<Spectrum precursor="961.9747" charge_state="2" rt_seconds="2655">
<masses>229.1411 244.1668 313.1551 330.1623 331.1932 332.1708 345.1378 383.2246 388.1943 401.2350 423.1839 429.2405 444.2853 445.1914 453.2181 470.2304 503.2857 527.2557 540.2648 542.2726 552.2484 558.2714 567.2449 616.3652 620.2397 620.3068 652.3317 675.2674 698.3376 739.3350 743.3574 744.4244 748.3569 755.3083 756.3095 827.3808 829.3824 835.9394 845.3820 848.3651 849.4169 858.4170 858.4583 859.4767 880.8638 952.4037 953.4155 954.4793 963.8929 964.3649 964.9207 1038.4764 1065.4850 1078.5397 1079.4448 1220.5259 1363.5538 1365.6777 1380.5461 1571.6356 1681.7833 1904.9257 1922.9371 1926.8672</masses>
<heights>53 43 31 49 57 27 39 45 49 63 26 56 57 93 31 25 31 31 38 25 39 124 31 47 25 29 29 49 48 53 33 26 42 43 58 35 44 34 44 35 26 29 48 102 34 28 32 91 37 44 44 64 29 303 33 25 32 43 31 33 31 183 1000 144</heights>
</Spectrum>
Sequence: LDTVEGTEGYNQTALSPK
Certainty: 0.99
Modifications: none; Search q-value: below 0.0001; Protein match: Iron complex outermembrane recepter protein (SAMN05444388_10524, A0A1M5NJI6); Residues: 528-545; Measured neutral mass: 1921.935 Da
Peak annotations: 244.1668 (y2) | 330.1623 (b3) | 331.1932 (y3) | 345.1378 (internal GTEG) | 429.2405 (b4) | 444.2853 (y4) | 445.1914 (internal DTVE) | 540.2648 (b5-H2O) | 558.2714 (b5) | 616.3652 (y6) | 698.3376 (b7-H2O) | 739.3350 (y14-NH3++) | 744.4244 (y7) | 827.3808 (b8-H2O) | 845.3820 (b8) | 858.4583 (y8) | 1065.4850 (b10) | 1078.5397 (y10) | 1365.6777 (y13) | 1922.9371 (precursor)

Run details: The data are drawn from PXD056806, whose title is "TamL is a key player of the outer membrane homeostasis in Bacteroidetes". Taxonomy: Flavobacterium johnsoniae. The study asks what the TamA-like lipoprotein TamL does in the Bacteroidota Flavobacterium johnsoniae, using an IPTG-controlled TamL depletion strain. Cells were grown with IPTG (TamL expressed) or without it (TamL depleted), and outer membrane fractions and outer membrane vesicles were compared by label-free proteomics, with lipidomics and pull-downs as further analyses. Proteolytic enzyme: trypsin. Instrument | timsTOF Pro.